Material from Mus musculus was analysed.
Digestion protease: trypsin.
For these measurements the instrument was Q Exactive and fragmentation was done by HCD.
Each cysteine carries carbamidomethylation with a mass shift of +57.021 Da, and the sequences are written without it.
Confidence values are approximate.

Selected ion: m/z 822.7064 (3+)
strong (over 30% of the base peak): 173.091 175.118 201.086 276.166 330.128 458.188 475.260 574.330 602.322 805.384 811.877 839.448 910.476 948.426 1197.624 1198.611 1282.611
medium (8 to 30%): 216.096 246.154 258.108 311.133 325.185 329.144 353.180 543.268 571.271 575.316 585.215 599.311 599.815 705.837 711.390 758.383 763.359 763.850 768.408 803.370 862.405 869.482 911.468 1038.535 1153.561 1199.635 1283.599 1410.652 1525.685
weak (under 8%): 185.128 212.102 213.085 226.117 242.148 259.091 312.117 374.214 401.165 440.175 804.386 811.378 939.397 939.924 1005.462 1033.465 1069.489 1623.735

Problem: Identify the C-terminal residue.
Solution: The residue is arginine (R).

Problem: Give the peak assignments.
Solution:
y1 +R 175.118
y2 +A 246.154
y3 +Q 374.214
y4 +T 475.260
y5 +V 574.330
y6 +H 711.390
y7 +G 768.408
y8 +A 839.448
y9 +A 910.476
y10 +Q 1038.535
y11 +D 1153.561
y12 +E 1282.611
y13 +Q 1410.652
y13^2 705.837
y14 +N(deam) 1525.685
y14^2 763.359
y15^2 +P 811.877
y16^2 +T 862.405
y18^2 +GD 948.426
y20^2 +GI 1033.465
b2 +AE 201.086
b3 +E 330.128
b4 +A 401.165
b5 +G 458.188
b6 +I 571.271
y15-NH3^2 803.370
y18-NH3^2 939.924
b3-H2O 312.117
b5-H2O 440.175
a2 173.091
int PN(deam) 213.085
int AGI 242.148
int QE 258.108
int EE 259.091
int PN(deam)QED 585.215

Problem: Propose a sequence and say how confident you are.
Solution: AEEAGIGDTPN(deam)QEDQAAGHVTQAR
ID confidence: 95%

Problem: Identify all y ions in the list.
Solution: y1, y2, y3, y4, y5, y6, y7, y8, y9, y10, y11, y12, y13, y14, y15, y16, y18 and y20.